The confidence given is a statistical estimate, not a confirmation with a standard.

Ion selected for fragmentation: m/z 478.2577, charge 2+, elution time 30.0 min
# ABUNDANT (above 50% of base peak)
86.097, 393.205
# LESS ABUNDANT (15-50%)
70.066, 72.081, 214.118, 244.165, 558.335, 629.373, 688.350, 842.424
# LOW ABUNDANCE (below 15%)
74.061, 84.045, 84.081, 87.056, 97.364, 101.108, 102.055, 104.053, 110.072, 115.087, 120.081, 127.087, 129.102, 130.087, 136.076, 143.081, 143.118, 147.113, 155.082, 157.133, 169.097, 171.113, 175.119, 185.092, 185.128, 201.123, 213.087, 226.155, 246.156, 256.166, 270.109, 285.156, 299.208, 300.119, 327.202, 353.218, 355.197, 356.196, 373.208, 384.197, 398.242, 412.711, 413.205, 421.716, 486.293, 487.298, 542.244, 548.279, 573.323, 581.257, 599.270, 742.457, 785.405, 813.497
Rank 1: LGPDSIEPK [very strong, 99%]
Modified residues: none; Molecular formula: C42H70N10O15; Theoretical neutral mass: 954.5022 Da; Error: -1.4 ppm; Explained intensity: 67%; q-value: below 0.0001; From protein: Energy-dependent translational throttle protein EttA (ettA, A1B3K6); Protein positions: 534-542; Organism: Paracoccus denitrificans; Neutral mass: 954.501 Da
Peak annotations: 147.11 (y1) | 244.17 (y2) | 373.21 (y3) | 486.29 (y4) | 573.32 (y5) | 688.35 (y6) | 785.41 (y7) | 393.21 (y7(2+)) | 842.42 (y8) | 421.72 (y8(2+)) | 171.11 (b2) | 129.10 (y1-H2O) | 130.09 (y1-NH3) | 226.16 (y2-H2O) | 355.20 (y3-H2O) | 384.20 (y7-H2O(2+)) | 412.71 (y8-H2O(2+)) | 413.21 (y8-NH3(2+)) | 143.12 (a2) | 127.09 (internal GP-CO) | 155.08 (internal GP) | 185.09 (internal PD-CO) | 201.12 (internal SI) | 213.09 (internal PD) | 270.11 (internal GPD) | 300.12 (internal PDS) | 542.24 (internal PDSIE) | 70.07 (imm P) | 84.05 (imm E-H2O) | 84.08 (imm K-NH3) | 86.10 (imm L/I) | 101.11 (imm K) | 102.06 (imm E)

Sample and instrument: organism=Paracoccus denitrificans SD1. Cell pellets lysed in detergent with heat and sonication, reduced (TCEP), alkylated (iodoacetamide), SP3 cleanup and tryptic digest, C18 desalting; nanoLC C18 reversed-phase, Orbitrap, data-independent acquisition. Sample conditions: material: cells. Proteolysis: trypsin. The peptide ions were fragmented by HCD; the mass spectrometer was Orbitrap Exploris 480.